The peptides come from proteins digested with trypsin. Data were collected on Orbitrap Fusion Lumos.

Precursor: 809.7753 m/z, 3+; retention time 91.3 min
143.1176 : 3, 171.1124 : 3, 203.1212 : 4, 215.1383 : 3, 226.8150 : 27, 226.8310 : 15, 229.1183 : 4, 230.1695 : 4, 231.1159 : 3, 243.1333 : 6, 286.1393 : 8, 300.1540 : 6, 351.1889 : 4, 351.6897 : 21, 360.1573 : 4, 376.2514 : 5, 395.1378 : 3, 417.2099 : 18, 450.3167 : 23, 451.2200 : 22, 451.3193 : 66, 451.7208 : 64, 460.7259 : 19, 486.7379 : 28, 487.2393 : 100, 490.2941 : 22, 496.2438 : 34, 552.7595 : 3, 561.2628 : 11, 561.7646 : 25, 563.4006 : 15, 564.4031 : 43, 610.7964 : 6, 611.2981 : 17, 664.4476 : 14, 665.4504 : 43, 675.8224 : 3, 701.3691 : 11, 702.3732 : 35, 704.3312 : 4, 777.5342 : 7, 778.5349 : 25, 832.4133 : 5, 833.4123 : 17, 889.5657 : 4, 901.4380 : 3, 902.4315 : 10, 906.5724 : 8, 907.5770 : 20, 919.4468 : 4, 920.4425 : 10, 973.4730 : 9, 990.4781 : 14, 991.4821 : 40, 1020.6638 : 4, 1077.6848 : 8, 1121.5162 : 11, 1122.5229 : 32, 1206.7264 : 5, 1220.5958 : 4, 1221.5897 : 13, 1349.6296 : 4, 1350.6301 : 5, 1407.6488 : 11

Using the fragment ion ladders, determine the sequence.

The precursor is at m/z 809.7753, its charge is 3+, and its neutral mass is 2426.304 Da.

y ladder, starting at 19.018 for water plus a proton, read from the C-terminus:
y1 451.3193: +432.3015 = K(+304.21)
y2 564.4031: +113.0838 = L/I
y3 665.4504: +101.0473 = T
y4 778.5349: +113.0845 = L/I
y5 907.5770: +129.0421 = E
y6 1020.6638: +113.0868 = L/I
y7 1077.6848: +57.0210 = G
y8 1206.7264: +129.0416 = E
From the last y ion to the intact peptide (MH+): 1220.58 = an open gap

b series, read from the N-terminus, beginning at a proton (1.007):
b1 376.2514: +375.2441 = A with the terminal +304.21
b2 490.2941: +114.0427 = N
b4 702.3732: +212.0791 = a gap that fits D + P (order open)
b5 833.4123: +131.0391 = M
b6 920.4425: +87.0302 = S
b7 991.4821: +71.0396 = A
b8 1122.5229: +131.0408 = M
b9 1221.5897: +99.0668 = V
b10 1350.6301: +129.0404 = E
b11 1407.6488: +57.0187 = G

So far the sequence reads (tmtpro)-AN[212.0791 Da]MSAMVEGLELTLK(tmtpro), with masses in place of the unread parts. Leu and Ile weigh the same, so both are written L.

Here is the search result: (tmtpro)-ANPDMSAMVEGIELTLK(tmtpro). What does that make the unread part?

The gap of 212.0791 is PD, calculated 212.080.
Calculated mass 2426.305 Da; observed 2426.304 Da.

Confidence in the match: 99%
Peak labels: 143.12 is int. GI-CO; 171.11 is int. GI; 203.12 is int. MV-CO; 215.14 is int. LT; 229.12 is int. VE; 231.12 is int. MV; 243.13 is int. IE; 286.14 is int. VEG; 300.15 is int. EGI; 360.16 is int. MVE; 376.25 is b1; 451.32 is y1; 490.29 is b2; 564.40 is y2; 665.45 is y3; 702.37 is b4; 778.53 is y4; 833.41 is b5; 889.57 is y5-H2O; 902.43 is b6-H2O; 907.58 is y5; 920.44 is b6; 973.47 is b7-H2O; 991.48 is b7; 1020.66 is y6; 1077.68 is y7; 1122.52 is b8; 1206.73 is y8; 1221.59 is b9; 1350.63 is b10; 1407.65 is b11